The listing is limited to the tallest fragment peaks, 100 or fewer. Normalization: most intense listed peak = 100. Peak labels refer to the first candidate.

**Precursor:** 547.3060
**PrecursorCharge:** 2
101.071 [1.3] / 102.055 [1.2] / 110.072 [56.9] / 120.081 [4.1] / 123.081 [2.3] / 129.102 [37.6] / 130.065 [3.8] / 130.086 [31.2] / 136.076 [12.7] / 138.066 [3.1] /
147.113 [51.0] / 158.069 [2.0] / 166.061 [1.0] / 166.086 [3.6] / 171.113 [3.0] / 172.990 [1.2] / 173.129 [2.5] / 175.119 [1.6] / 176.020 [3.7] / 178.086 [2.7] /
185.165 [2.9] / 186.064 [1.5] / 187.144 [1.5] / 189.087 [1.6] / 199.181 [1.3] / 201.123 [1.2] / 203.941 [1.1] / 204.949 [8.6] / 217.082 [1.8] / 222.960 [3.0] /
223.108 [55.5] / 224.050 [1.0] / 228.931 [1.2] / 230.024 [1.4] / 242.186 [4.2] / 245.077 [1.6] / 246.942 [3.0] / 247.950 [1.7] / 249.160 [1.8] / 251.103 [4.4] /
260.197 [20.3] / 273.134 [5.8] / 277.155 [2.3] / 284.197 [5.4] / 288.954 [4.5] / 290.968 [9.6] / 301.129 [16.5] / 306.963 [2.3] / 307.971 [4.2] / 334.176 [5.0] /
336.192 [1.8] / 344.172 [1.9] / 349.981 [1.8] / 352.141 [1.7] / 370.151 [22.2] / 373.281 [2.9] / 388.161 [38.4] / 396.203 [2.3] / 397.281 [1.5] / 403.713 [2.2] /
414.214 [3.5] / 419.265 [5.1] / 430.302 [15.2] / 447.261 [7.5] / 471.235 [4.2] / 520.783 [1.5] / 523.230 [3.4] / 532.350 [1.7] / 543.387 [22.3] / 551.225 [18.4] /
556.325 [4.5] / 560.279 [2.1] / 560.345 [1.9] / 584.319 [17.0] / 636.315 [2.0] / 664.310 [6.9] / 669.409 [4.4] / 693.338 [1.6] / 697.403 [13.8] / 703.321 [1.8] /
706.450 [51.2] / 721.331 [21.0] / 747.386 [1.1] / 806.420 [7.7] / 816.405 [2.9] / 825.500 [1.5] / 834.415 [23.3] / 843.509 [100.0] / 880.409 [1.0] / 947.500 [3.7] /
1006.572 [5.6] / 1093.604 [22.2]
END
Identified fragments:
H immonium 110.072
y1-H2O 129.102
y1-NH3 130.086
Y immonium 136.076
y1 147.113
internal IG 171.113
a2 223.108
y2-H2O 242.186
internal YI-CO 249.160
b2 251.103
y2 260.197
internal YH-CO 273.134
internal YI 277.155
internal IGL 284.197
internal YH 301.129
internal YIG 334.176
b3-H2O 370.151
y3 373.281
b3 388.161
internal IGLL 397.281
internal HYI 414.214
y4 430.302
internal YIGL 447.261
internal HYIG 471.235
a4 523.230
y5 543.387
b4 551.225
a5 636.315
b5 664.310
a6 693.338
b6-H2O 703.321
y6 706.450
b6 721.331
a7 806.420
b7-H2O 816.405
b7 834.415
y7 843.509
b8 947.500
y8 1006.572
precursor 1093.604
Plausible peptides:
- SYHYIGLLK: confident
PTMs: none
Calculated monoisotopic mass: 1092.5968 Da
Order not fixed by the main ion series: none

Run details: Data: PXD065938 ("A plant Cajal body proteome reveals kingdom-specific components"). The sample is from Nicotiana benthamiana. The sample: material: leaf; extract: streptavidin-enriched biotinylated proteins; treatment: biotin labelling; method: Q Exactive HF, top7; pooled peak list. Protease: trypsin. Note that fragments of known charge are reported as if singly charged.